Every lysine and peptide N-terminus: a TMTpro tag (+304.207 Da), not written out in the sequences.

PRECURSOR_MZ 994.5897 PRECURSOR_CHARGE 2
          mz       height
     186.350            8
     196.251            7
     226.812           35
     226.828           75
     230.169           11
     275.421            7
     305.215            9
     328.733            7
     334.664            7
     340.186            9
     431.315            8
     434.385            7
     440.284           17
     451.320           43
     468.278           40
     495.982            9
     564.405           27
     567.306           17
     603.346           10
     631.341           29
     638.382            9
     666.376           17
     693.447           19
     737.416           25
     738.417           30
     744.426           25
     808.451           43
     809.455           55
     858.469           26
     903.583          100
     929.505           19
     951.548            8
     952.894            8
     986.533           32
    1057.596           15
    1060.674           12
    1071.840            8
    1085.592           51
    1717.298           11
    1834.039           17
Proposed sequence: YYLNAGVPIEIK
Confidence in the match: near certain, 99%
Other candidates: -
Mods: only the fixed ones; Elemental formula: C82[13C]14H152N16[15N]4O24; Theoretical neutral mass: 1987.1639 Da; Precursor error: +0.5 ppm; Matched intensity: 52%; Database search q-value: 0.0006; Measured neutral mass: 1987.165 Da; Residues the ladder does not order: P8-I9
Fragment matches:
intact tag 305.215
internal PIE 340.186
a1 440.284
y1 451.320
b1 468.278
y2 564.405
a2 603.346
b2 631.341
y3 693.447
b3 744.426
b4 858.469
y5 903.583
b5 929.505
b6 986.533
a7 1057.596
b7 1085.592

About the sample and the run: Cleaved with trypsin. For these measurements the instrument was Orbitrap Fusion Lumos.